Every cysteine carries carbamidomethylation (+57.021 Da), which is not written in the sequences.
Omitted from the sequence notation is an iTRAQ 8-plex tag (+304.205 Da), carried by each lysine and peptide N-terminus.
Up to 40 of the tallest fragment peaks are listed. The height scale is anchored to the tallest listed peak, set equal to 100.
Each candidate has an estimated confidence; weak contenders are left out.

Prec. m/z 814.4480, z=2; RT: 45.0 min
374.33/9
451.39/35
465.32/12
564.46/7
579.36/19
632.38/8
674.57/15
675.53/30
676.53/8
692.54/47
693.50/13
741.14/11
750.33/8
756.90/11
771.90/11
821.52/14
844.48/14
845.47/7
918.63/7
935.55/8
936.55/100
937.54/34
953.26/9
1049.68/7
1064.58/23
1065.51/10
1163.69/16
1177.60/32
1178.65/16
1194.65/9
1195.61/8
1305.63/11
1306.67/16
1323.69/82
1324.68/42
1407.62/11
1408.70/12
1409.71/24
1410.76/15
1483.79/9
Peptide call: CNLEDQIK
Match probability: 99%
Modifications: only the fixed ones; Chemical formula: C55[13C]14H118N18[15N]2O22S; Calculated mass: 1626.8861 Da; Source protein: MIA SH3 domain ER export factor 3 (Mia3, A0ABK0LMS4); Measured neutral mass: 1626.881 Da; Order not fixed by the main ion series: L3-E4
Peaks accounted for: {"451.39": "y1", "465.32": "b1", "564.46": "y2", "579.36": "b2", "674.57": "y3-H2O or b3-H2O", "675.53": "y3-NH3 or b3-NH3", "692.54": "y3", "693.50": "y3 isotope", "821.52": "b4", "936.55": "y5 or b5", "1049.68": "y6", "1064.58": "b6", "1065.51": "b6 isotope", "1163.69": "y7", "1177.60": "b7", "1178.65": "b7 isotope"}

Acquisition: Organism: Rattus rattus. Experimental condition: material: INS-1E insulinoma cells; strain: INS-1E. The protease used was trypsin. Fragment spectra were generated by CID and measured on LTQ Orbitrap Velos. The fragment scans are low resolution (about ±0.5 m/z).